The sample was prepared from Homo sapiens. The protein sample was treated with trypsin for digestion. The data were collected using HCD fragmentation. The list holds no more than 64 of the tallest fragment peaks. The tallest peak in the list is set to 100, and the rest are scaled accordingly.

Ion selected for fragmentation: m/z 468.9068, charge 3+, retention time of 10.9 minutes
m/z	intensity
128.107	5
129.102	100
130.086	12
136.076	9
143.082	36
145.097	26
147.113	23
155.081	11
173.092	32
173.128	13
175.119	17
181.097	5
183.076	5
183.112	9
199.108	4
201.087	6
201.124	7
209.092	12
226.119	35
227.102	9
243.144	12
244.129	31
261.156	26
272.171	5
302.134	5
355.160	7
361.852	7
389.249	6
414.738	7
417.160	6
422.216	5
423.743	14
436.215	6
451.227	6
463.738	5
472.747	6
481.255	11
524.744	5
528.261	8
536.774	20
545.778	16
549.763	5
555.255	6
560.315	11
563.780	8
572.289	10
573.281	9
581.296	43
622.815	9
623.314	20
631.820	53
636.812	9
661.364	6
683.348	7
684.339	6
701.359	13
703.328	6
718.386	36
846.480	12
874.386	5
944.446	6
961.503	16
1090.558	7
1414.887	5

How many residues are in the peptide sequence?
13 residues in total.

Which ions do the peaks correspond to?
{"y1": 147.113, "y2": 261.156, "y3": 389.249, "y5": 560.315, "y6": 661.364, "y7": 718.386, "y8": 846.480, "y8++": 423.743, "y9": 961.503, "y9++": 481.255, "y10": 1090.558, "y10++": 545.778, "y11++": 581.296, "y12++": 631.820, "b1": 143.082, "b2": 244.129, "y1-H2O": 129.102, "y1-NH3": 130.086, "y2-H2O": 243.144, "y7-NH3": 701.359, "y8-H2O++": 414.738, "y9-NH3++": 472.747, "y10-H2O++": 536.774, "y11-H2O++": 572.289, "y12-H2O++": 622.815, "b2-H2O": 226.119, "b11-H2O++": 563.780, "int. TA-CO": 145.097, "int. TA-H2O": 155.081, "int. TA": 173.092, "int. AE-H2O": 183.076, "int. AE": 201.087, "int. TAE": 302.134, "int. TAED": 417.160}

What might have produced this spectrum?
1. (+43.01)-VTAEDKGTGNKNK (confident, 99%)